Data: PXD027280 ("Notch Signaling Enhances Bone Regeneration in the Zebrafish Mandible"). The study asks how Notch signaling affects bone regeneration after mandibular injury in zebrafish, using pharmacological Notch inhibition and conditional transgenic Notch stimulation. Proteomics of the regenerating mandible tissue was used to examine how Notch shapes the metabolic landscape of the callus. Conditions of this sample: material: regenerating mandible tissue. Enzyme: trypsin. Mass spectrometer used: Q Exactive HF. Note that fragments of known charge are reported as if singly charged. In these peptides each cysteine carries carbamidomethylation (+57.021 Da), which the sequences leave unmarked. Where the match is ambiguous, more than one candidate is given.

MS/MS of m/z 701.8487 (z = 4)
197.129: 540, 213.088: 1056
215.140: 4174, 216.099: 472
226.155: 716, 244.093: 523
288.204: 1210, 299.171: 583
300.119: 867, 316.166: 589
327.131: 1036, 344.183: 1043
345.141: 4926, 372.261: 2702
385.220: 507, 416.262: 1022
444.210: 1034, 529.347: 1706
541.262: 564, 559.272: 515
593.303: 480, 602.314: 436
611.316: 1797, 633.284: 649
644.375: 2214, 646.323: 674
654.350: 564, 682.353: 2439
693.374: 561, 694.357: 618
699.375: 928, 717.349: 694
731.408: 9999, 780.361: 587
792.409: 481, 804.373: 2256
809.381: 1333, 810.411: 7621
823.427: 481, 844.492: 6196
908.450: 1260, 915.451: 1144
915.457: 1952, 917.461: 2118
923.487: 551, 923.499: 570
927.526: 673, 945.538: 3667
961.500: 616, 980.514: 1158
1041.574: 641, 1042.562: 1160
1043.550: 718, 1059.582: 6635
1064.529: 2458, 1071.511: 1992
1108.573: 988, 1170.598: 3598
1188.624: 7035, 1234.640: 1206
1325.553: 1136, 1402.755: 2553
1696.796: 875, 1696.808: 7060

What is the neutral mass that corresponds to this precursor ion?
2803.366 Da, which is the difference m/z − 1.00728 multiplied by 4.

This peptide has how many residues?
Residue count: 25.

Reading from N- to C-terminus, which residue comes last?
K, lysine.

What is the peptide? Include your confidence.
1. ERVPEAQLGQPSDYGLFLSDDDPKK (secure)

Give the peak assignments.
int(QLG) = 299.171; int(PSD) = 300.119; y3+ = 372.261; b3+ = 385.220; b5-H2O+ = 593.303; y5+ = 602.314; b5+ = 611.316; b6+ = 682.353; y6+ = 717.349; b7-H2O+ = 792.409; y7+ = 804.373; b7+ = 810.411; y8+ = 917.461; b8+ = 923.499; b9+ = 980.514; y9+ = 1064.529; b10+ = 1108.573; y11+ = 1234.640; y15+ = 1696.808

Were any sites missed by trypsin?
2 left uncut: after R2 and K24.

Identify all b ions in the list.
b3, b5, b6, b7, b8, b9 and b10.

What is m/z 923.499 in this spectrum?
The signal at m/z 923.499 corresponds to b8+, namely the first 8 residues (ERVPEAQL), charge 1+.

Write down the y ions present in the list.
y3, y5, y6, y7, y8, y9, y11 and y15.